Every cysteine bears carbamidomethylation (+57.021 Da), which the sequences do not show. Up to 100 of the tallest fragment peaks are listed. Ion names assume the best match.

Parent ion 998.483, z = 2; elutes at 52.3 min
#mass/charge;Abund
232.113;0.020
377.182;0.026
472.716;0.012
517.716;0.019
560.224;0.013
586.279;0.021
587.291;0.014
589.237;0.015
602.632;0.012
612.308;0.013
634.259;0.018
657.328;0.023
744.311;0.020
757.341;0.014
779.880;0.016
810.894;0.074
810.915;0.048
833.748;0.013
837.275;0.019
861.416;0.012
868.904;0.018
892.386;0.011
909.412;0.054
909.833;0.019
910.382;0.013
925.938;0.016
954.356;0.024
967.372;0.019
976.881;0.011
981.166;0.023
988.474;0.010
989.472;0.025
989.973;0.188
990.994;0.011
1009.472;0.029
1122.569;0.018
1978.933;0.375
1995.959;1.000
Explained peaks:
586.28: y5
657.33: y6 +A
909.41: y8 +DH
377.18: b3 +QFT
634.26: b5 +PC
988.47: b8 +QLL
892.39: y8-NH3
925.94: y16-NH3(2+)
744.31: b6-H2O
810.89: b14-H2O(2+)
989.47: prec-H2O(2+)
989.97: prec-NH3(2+)
1995.96: prec
Top candidate: QFTPCQLLVDHANNPNK
ID confidence: fairly high
Mods: only the fixed ones | Calculated mass: 1994.9632 Da | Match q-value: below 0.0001 | Residues whose order the peaks leave open: Q1-T3, P4-C5, Q6-L8, D10-H11, N13-K17

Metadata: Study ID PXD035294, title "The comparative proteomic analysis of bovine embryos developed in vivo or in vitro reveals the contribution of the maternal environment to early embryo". The origin of the sample is Bos taurus. Sample conditions: material: pool of 4 embryos; time: 4-6 cell stage. Cleaved with trypsin. Acquisition instrument: timsTOF.